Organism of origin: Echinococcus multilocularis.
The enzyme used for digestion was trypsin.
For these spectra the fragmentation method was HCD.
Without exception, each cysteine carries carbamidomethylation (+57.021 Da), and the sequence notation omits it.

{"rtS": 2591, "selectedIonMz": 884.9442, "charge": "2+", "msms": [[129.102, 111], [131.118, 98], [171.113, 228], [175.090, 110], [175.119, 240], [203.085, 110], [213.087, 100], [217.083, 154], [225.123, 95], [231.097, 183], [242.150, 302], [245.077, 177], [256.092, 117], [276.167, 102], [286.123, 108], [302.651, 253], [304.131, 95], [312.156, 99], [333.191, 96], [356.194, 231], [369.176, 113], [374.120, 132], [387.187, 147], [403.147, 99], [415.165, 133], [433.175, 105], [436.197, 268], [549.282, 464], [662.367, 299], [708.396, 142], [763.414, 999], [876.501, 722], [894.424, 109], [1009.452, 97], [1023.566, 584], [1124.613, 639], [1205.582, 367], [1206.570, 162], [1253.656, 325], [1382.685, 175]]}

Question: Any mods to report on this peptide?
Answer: No modifications to list.

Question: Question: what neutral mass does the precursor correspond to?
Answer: 1767.874 Da, found by subtracting 1.00728 from the m/z and multiplying the difference by 2.

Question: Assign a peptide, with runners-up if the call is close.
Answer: LGTDEETFITILCTR
Probability: 99%

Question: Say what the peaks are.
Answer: {"b2": 171.113, "y1": 175.119, "internal ET-H2O": 213.087, "internal TD": 217.083, "internal ET": 231.097, "internal DE": 245.077, "y2": 276.167, "b4-H2O": 369.176, "internal DEE": 374.120, "b4": 387.187, "internal GTDE": 403.147, "y3": 436.197, "y4": 549.282, "y5": 662.367, "y6": 763.414, "y7": 876.501, "y8": 1023.566, "y9": 1124.613, "y10": 1253.656}

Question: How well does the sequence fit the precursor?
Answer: Calculated m/z 884.9429 implies an error of +1.4 ppm.

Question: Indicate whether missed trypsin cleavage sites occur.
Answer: There are none.

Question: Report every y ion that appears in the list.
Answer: y1, y2, y3, y4, y5, y6, y7, y8, y9 and y10.